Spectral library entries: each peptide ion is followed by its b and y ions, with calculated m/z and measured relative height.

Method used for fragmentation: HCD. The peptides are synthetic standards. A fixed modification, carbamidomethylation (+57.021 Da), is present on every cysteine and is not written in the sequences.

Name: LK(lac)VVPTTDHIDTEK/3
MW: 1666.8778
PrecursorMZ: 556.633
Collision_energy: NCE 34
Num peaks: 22
147.113 51 y1
276.155 8 y2
314.207 60 b2
371.690 4 y6^2+
377.203 15 y3
413.276 28 b3
429.204 3 y7^2+
479.727 5 y8^2+
492.230 14 y4
512.344 8 b4
530.251 30 y9^2+
578.778 100 y10^2+
605.314 13 y5
628.312 19 y11^2+
677.846 6 y12^2+
742.373 20 y6
777.904 2 y13^2+
857.400 12 y7
958.448 23 y8
1059.495 21 y9
1156.548 62 y10
1255.616 9 y11

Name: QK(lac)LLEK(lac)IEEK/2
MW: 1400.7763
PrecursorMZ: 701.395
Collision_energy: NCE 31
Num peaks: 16
147.113 69 y1
276.155 53 y2
329.182 65 b2
405.198 43 y3
424.224 7 y6^2+
442.266 39 b3
442.758 3 b6^2+
480.766 4 y7^2+
518.282 49 y4
537.308 4 y8^2+
718.398 65 y5
847.441 96 y6
884.509 2 b6
960.525 100 y7
1073.609 86 y8
1255.678 3 b9

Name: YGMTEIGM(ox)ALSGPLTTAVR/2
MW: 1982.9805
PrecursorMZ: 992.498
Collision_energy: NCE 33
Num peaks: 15
175.119 38 y1
221.092 8 b2
352.133 10 b3
446.272 12 y4
453.180 7 b4
547.320 19 y5
582.223 9 b5
757.457 26 y7
814.478 61 y8
901.510 100 y9
1014.594 62 y10
1085.631 59 y11
1232.667 10 y12
1289.688 81 y13
1402.772 28 y14

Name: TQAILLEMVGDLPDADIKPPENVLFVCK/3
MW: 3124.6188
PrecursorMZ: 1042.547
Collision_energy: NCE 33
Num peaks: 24
147.113 17 y1
230.114 63 b2
301.151 90 b3
307.143 33 y2
406.212 18 y3
414.235 34 b4
527.319 15 b5
553.280 16 y4
553.289 16 y9^2+
601.816 11 y10^2+
666.364 8 y5
769.445 4 b7
900.486 6 b8
921.477 17 y16^2+
1035.532 7 y18^2+
1064.043 17 y19^2+
1105.571 12 y9
1113.577 11 y20^2+
1202.624 100 y10
1243.619 10 y22^2+
1330.719 13 y11
1443.803 10 y12
1448.764 11 y26^2+
1841.947 13 y16

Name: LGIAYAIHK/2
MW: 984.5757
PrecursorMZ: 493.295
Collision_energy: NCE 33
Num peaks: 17
147.113 13 y1
171.113 23 b2
284.172 73 y2
284.197 19 b3
316.182 3 y5^2+
351.700 5 y6^2+
355.234 4 b4
397.256 17 y3
408.242 6 y7^2+
436.753 7 y8^2+
468.293 24 y4
518.297 1 b5
589.334 7 b6
631.356 51 y5
702.393 100 y6
815.477 14 y7
872.499 60 y8

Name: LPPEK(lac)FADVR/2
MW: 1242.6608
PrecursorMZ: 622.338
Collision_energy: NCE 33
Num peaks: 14
175.119 14 y1
211.144 12 b2
274.187 79 y2
389.214 1 y3
460.251 2 y4
517.269 21 y8^2+
565.796 63 y9^2+
607.320 7 y5
637.356 1 b5
807.436 10 y6
936.479 8 y7
970.488 2 b8
1033.531 100 y8
1130.584 5 y9

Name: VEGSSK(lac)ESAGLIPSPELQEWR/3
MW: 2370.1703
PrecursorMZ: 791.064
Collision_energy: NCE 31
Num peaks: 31
175.119 30 y1
229.118 9 b2
286.140 4 b3
361.198 10 y2
366.195 1 y5^2+
395.185 1 b7^2+
438.701 2 b8^2+
479.243 41 y7^2+
490.241 5 y3
502.730 3 b10^2+
522.759 6 y8^2+
571.285 27 y9^2+
615.814 1 b12^2+
618.299 11 y4
660.320 1 b6
731.383 15 y5
789.362 6 b7
856.436 1 y15^2+
860.426 3 y6
876.395 2 b8
877.446 3 b17^2+
941.476 2 b18^2+
956.494 1 y16^2+
957.479 33 y7
1004.453 28 b10
1044.511 11 y8
1117.537 12 b11
1141.564 100 y9
1230.621 1 b12
1254.648 1 y10
1424.753 1 y12

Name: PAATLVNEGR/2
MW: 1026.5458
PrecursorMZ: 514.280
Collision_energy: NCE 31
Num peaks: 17
169.097 100 b2
175.119 10 y1
232.140 20 y2
240.134 51 b3
341.182 16 b4
361.183 3 y3
394.717 1 y7^2+
430.235 2 y8^2+
454.266 7 b5
475.226 25 y4
553.334 3 b6
574.294 51 y5
667.377 1 b7
687.378 42 y6
788.426 57 y7
859.463 98 y8
930.500 70 y9

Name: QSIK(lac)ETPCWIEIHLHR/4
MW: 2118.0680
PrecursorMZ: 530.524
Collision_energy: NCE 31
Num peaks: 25
175.119 95 y1
216.098 17 b2
265.153 2 b4^2+
281.664 14 y4^2+
329.182 44 b3
329.674 3 b5^2+
338.206 33 y5^2+
368.542 6 y8^3+
380.198 20 b6^2+
402.727 37 y6^2+
425.262 100 y3
459.269 73 y7^2+
529.298 30 b4
552.309 32 y8^2+
562.321 42 y4
658.321 1 b10^2+
675.405 35 y5
680.851 14 y10^2+
722.842 10 b11^2+
759.388 14 b6
795.896 1 y12^2+
804.448 63 y6
917.532 44 y7
972.985 3 b15^2+
1103.611 29 y8

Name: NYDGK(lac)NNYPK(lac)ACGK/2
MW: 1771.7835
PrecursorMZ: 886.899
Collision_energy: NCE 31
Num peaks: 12
147.113 21 y1
204.134 91 y2
278.114 100 b2
393.140 62 b3
450.162 16 b4
650.278 22 b5
764.321 17 b6
813.846 3 b13^2+
878.364 16 b7
1041.427 22 b8
1138.480 4 b9
1380.658 6 y11

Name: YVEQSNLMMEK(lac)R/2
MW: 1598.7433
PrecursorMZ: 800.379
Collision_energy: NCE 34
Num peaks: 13
175.119 63 y1
263.139 56 b2
375.235 46 y2
392.182 15 b3
504.278 28 y3
635.318 53 y4
766.359 84 y5
879.443 44 y6
993.486 43 y7
1080.518 100 y8
1208.576 52 y9
1337.619 85 y10
1436.687 6 y11